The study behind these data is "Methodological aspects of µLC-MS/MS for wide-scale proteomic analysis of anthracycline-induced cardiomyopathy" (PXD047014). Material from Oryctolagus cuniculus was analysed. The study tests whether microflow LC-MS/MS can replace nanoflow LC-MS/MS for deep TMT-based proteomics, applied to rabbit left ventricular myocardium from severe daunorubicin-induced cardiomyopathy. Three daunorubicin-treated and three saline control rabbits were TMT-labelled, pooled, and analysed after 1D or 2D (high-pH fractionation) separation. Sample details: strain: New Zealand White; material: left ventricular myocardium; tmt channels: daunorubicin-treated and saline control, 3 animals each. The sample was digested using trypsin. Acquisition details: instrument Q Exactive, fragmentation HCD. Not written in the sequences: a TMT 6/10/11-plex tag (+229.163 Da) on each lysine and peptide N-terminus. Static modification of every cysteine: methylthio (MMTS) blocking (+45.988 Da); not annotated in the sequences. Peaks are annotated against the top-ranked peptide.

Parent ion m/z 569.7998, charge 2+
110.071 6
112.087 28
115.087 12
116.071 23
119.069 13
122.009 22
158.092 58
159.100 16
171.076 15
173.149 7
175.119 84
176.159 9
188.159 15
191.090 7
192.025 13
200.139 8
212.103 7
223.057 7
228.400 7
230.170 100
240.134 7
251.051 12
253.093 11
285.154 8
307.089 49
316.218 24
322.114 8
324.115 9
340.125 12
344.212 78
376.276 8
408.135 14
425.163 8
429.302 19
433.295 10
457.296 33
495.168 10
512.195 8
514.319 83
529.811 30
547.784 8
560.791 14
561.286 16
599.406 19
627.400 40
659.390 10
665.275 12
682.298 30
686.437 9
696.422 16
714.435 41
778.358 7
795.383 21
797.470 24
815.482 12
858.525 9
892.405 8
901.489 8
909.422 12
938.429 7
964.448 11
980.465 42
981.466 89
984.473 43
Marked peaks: 175.12 = y1 +R, 324.12 = y2 +C, 425.16 = y3 +T, 512.20 = y4 +S, 682.30 = y6 +GL, 795.38 = y7 +I, 344.21 = b1 +N, 457.30 = b2 +I, 514.32 = b3 +G, 627.40 = b4 +L, 714.44 = b5 +S, 815.48 = b6 +T, 158.09 = y1-NH3, 307.09 = y2-NH3, 408.14 = y3-NH3, 495.17 = y4-NH3, 665.28 = y6-NH3, 778.36 = y7-NH3, 696.42 = b5-H2O, 797.47 = b6-H2O, 316.22 = a1, 429.30 = a2, 599.41 = a4, 686.44 = a5, 560.79 = prec-H2O++, 561.29 = prec-NH3++, 223.06 = int TC-CO, 251.05 = int TC, 112.09 = immonium R-NH3, 230.17 = intact tag
Likeliest peptide: NIGLSTCR (prob. 99%)
Mods: only the fixed ones | Calculated monoisotopic mass: 1137.5837 Da | Precursor neutral mass: 1137.585 Da